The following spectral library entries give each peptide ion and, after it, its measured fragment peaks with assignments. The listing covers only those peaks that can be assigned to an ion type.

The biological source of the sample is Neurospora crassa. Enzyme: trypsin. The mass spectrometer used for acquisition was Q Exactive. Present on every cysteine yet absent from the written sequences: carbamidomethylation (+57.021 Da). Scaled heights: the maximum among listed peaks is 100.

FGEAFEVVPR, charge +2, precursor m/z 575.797
102.056   10 immonium E, 112.088   6 immonium R-NH3, 120.081   100 immonium F, 158.093   11 y1-NH3, 175.119   42 y1
177.102   12 a2, 187.072   10 int. GE, 201.088   10 int. EA, 205.098   30 b2, 255.145   18 y2-NH3
258.108   13 int. GEA, 272.173   25 y2, 277.119   8 int. FE, 334.140   15 b3, 348.155   6 int. EAF
371.241   12 y3, 470.310   29 y4, 581.340   6 y5-H2O, 599.353   29 y5, 746.422   36 y6
817.458   25 y7, 946.499   7 y8, 1003.521   15 y9
Match probability: 0.99

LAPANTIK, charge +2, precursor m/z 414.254
129.103   65 y1-H2O, 130.087   31 y1-NH3, 141.103   21 int. AP-CO, 147.113   47 y1, 157.134   100 a2
169.098   18 int. AP, 185.129   31 b2, 260.197   9 y2, 283.140   31 int. PAN, 287.136   10 int. ANT
322.193   64 y6 2+, 361.245   10 y3, 384.188   37 int. PANT, 475.289   12 y4, 546.327   48 y5
643.377   39 y6
Match probability: 0.99

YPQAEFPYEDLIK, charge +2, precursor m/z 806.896
101.072   57 immonium Q, 120.081   64 immonium F, 129.103   47 y1-H2O, 130.087   42 y1-NH3, 136.076   100 immonium Y
147.113   59 y1, 233.129   65 a2, 260.197   25 y2, 261.124   45 b2, 297.156   42 int. PQA
389.182   19 b3, 390.168   33 int. PYE, 426.197   23 int. PQAE, 488.308   22 y4, 505.195   79 int. PYED
573.266   19 int. PQAEF, 618.277   36 int. PYEDL, 736.325   21 b6, 877.469   63 y7, 1024.541   29 y8
1224.614   32 y10
Match probability: 0.99

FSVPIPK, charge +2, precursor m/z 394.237
101.108   3 immonium K, 120.081   94 immonium F, 129.103   21 y1-H2O, 130.087   7 y1-NH3, 147.113   18 y1
159.113   6 int. SV-CO, 183.150   11 int. PI-CO, 187.108   8 int. SV, 197.129   4 int. VP, 207.114   12 a2
211.145   6 int. PI, 217.097   7 b2-H2O, 226.156   15 y2-H2O, 235.108   8 b2, 244.166   100 y2
284.161   4 int. SVP, 357.250   8 y3, 454.304   9 y4
Match probability: 0.90

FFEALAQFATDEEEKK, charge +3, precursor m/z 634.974
101.072   5 immonium Q, 102.056   3 immonium E, 120.081   100 immonium F, 129.103   16 y1-H2O, 130.087   3 y1-NH3
147.113   7 y1, 155.082   3 int. AT-H2O, 157.134   5 int. AL-CO, 173.093   5 int. AT, 183.077   4 int. EA-H2O
185.129   6 int. AL, 200.104   5 int. AQ, 201.088   8 int. EA, 267.150   26 y4 2+, 275.209   4 y2
277.119   6 int. FE, 295.145   7 b2, 296.162   4 int. EAL-H2O, 314.172   3 int. EAL, 348.156   5 int. FEA
662.332   4 y5, 777.363   3 y6, 878.412   7 y7, 949.450   6 y8, 1096.520   6 y9
Match probability: 0.99

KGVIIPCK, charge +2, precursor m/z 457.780
129.103   81 y1-H2O, 130.087   23 y1-NH3, 133.043   7 immonium C(cam), 147.113   29 y1, 169.097   14 b2-NH3
270.182   23 int. GVI, 307.144   17 y2, 398.277   12 b4, 404.197   100 y3, 511.359   14 b5
Match probability: 0.99